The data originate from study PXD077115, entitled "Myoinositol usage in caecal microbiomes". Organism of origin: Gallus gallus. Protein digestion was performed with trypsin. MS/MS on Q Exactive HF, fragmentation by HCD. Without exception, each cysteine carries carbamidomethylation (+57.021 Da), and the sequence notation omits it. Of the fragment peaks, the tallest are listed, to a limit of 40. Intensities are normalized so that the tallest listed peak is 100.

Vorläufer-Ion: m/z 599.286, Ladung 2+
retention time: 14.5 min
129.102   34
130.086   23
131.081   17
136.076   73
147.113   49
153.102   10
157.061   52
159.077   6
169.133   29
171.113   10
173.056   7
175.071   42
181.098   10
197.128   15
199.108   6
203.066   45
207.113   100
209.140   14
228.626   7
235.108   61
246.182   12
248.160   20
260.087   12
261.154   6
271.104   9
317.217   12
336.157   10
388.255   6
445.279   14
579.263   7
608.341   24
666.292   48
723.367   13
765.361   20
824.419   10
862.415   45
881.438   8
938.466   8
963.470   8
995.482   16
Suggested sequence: AYTPVSSDETK
Match confidence: very high, 99%
PTMs: none
Formula: C51H80N12O21
Calculated monoisotopic mass: 1196.5561 Da
Cleavages seen: 7 of 10
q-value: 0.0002
Taxon: Gallus gallus
Neutral mass: 1196.557 Da
Order not fixed by the main ion series: A1-Y2, S7-E9
Ion assignments:
- y1-H2O, 129.102
- y1-NH3, 130.086
- imm Y, 136.076
- y1, 147.113
- internal-SS-H2O, 157.061
- internal-PV-CO, 169.133
- internal-TP-CO, 171.113
- internal-SS, 175.071
- internal-TP-H2O, 181.098
- internal-PV, 197.128
- internal-TP, 199.108
- internal-SD, 203.066
- a2, 207.113
- b2, 235.108
- y2, 248.160
- b3, 336.157
- y5, 579.263
- y6, 666.292
- y7, 765.361
- y8, 862.415
- y9, 963.470